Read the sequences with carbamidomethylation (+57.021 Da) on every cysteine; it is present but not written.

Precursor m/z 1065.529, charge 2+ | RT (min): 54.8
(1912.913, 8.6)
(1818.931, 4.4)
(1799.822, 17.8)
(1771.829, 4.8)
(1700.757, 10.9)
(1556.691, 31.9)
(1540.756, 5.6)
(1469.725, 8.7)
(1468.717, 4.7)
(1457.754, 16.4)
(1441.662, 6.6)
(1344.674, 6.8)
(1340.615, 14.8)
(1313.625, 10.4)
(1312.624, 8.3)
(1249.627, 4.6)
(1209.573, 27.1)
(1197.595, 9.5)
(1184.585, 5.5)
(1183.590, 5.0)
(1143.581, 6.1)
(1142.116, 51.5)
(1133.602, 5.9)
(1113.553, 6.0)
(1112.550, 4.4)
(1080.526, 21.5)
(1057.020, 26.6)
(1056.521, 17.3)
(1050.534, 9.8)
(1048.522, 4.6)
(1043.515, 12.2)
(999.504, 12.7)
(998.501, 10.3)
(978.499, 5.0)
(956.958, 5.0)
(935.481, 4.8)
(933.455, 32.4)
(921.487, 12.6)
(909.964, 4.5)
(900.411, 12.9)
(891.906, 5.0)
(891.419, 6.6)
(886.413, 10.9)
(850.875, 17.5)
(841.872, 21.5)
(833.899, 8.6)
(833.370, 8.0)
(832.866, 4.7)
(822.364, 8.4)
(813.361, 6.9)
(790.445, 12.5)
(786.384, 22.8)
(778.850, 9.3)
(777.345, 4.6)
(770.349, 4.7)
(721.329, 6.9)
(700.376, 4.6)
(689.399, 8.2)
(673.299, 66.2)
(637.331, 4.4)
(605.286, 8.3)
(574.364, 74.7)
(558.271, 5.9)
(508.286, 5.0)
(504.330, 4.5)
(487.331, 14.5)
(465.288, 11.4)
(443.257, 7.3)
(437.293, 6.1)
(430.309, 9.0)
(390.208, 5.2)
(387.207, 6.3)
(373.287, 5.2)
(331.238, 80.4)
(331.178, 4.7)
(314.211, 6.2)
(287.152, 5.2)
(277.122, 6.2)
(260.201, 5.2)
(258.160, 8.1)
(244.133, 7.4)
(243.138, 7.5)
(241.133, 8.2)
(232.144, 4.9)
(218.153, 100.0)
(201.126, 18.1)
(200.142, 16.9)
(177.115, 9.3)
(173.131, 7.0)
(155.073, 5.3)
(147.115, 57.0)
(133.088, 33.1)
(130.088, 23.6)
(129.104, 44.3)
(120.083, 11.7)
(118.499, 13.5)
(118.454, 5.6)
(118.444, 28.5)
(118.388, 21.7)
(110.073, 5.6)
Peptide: TREGNDLFFEMTDSGVIAK (confidence 99%)
Chemical formula: C92H144N24O32S
Matched intensity: 70%
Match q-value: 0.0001
Protein's organism: Brochothrix thermosphacta
Neutral mass: 2129.043 Da
Residues the ladder does not order: T1-R2, G4-N5
Interpreted peaks: 120.08 (imm. F); 129.10 (y1-H2O); 130.09 (y1-NH3); 147.12 (y1); 200.14 (y2-H2O); 201.13 (y2-NH3); 218.15 (y2); 241.13 (b2-NH3); 244.13 (int(SGV)); 258.16 (b2); 277.12 (int(FE)); 314.21 (y3-NH3); 331.24 (y3); 387.21 (b3); 430.31 (y4); 487.33 (y5); 558.27 (b5); 574.36 (y6); 605.29 (b10++); 673.30 (b6); 689.40 (y7); 721.33 (b12++); 778.85 (b13++); 786.38 (b7); 790.45 (y8); 813.36 (b14-H2O++); 822.36 (b14++); 841.87 (b15-H2O++); 850.88 (b15++); 891.91 (b16-NH3++); 900.41 (b16++); 921.49 (y9); 933.46 (b8); 956.96 (b17++); 1050.53 (y10); 1056.52 (p-H2O++); 1057.02 (p-NH3++); 1080.53 (b9); 1197.60 (y11); 1209.57 (b10); 1312.62 (a11); 1313.63 (a11 isotope); 1340.62 (b11); 1344.67 (y12); 1441.66 (b12); 1457.75 (y13); 1556.69 (b13); 1700.76 (b15); 1771.83 (a16); 1799.82 (b16); 1912.91 (b17)

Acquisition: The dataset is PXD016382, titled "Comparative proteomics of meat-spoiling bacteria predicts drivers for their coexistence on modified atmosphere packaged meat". Sample details: material: bacterial cells; medium: meat simulation medium; time: exponential growth phase. The proteins were cleaved with trypsin. Precursors were fragmented using HCD; instrument: Q Exactive HF-X.